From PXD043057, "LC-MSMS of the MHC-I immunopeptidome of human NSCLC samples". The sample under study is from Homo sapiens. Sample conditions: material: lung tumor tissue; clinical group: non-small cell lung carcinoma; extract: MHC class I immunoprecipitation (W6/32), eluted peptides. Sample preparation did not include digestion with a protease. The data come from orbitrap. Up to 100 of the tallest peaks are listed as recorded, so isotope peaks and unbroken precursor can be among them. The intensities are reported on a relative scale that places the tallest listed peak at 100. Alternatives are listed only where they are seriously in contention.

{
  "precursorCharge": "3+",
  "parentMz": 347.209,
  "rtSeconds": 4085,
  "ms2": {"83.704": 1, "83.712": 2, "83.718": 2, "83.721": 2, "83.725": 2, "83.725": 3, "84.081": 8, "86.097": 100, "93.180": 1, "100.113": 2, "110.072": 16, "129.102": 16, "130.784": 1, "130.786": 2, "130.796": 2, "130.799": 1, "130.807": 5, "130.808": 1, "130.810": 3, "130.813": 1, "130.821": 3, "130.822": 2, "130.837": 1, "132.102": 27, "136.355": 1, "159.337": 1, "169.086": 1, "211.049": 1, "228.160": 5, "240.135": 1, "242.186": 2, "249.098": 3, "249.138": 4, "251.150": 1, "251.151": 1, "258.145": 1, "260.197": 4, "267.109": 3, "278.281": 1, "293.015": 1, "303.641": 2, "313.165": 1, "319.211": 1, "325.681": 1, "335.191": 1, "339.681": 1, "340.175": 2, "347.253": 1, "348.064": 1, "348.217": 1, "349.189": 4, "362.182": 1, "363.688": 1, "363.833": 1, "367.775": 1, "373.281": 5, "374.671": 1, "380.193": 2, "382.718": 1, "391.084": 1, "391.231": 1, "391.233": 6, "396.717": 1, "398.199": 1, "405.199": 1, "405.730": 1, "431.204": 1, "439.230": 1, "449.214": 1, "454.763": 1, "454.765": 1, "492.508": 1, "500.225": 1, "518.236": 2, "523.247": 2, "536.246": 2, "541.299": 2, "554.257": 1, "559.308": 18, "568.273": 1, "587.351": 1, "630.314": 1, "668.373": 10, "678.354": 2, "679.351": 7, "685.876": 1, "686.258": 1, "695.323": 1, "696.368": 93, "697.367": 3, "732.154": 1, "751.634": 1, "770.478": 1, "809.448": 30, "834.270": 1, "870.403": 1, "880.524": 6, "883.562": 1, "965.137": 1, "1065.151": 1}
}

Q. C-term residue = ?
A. It is leucine or isoleucine (L/I).

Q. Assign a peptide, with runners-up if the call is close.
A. EHISSLIKL
Reliability: 0.99

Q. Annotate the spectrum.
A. immonium L/I = 86.097, y(1) = 132.102, immonium H = 110.072, immonium K-NH3 = 84.081, y(3) = 373.281, y(2) = 260.197, b(2)-H2O = 249.098, b(2) = 267.109, b(3) = 380.193, y(2)-H2O = 242.186, b(5)-H2O = 536.246, b(3)-H2O = 362.182, b(8)++ = 454.765, b(4)-H2O = 449.214, b(5) = 554.257